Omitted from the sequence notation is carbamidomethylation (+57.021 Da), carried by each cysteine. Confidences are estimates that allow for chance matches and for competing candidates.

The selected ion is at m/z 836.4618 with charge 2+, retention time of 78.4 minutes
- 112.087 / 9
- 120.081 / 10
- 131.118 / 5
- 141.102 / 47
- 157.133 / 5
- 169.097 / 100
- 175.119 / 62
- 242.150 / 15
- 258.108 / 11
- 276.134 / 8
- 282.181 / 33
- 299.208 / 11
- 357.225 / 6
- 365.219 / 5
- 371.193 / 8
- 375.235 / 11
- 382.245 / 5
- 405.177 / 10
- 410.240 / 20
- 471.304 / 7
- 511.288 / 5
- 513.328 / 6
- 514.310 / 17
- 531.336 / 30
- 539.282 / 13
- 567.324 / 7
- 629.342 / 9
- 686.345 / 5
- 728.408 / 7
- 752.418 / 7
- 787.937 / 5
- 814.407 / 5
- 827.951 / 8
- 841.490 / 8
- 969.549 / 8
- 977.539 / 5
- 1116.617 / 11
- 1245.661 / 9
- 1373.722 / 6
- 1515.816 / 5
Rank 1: PALQEFQLVDLSRR
Assignment confidence: near certain, 99%
Modified residues: none; Explained intensity: 91%; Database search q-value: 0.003; Protein match: Basement membrane-specific heparan sulfate proteoglycan core protein (Hspg2, Q05793); Protein positions: 575-588; Organism: Mus musculus; Termini: one end was not made by the enzyme; Order not shown by the fragments: L8-D10, L11-R13
Peak labels:
112.09: imm. R-NH3
120.08: imm. F
141.10: a2
169.10: b2
175.12: y1
242.15: int(LQ)
258.11: int(QE)
276.13: int(FQ)
282.18: b3
357.23: int(LSR)
371.19: int(LQE)
382.25: a4
405.18: int(QEF)
410.24: b4
511.29: a5
513.33: y4-H2O
514.31: y4-NH3
531.34: y4
539.28: b5
567.32: y9++
629.34: y5-NH3
686.35: b6
728.41: y6-NH3
752.42: y12++
787.94: y13++
814.41: b7
827.95: prec-NH3++
841.49: y7-NH3
969.55: y8-NH3
1116.62: y9-NH3
1245.66: y10-NH3
1373.72: y11-NH3

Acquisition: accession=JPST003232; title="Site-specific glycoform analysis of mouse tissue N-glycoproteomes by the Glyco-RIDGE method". Sample species: Mus musculus. Digestion of the proteins employed trypsin. MS/MS acquired on LTQ Orbitrap Velos.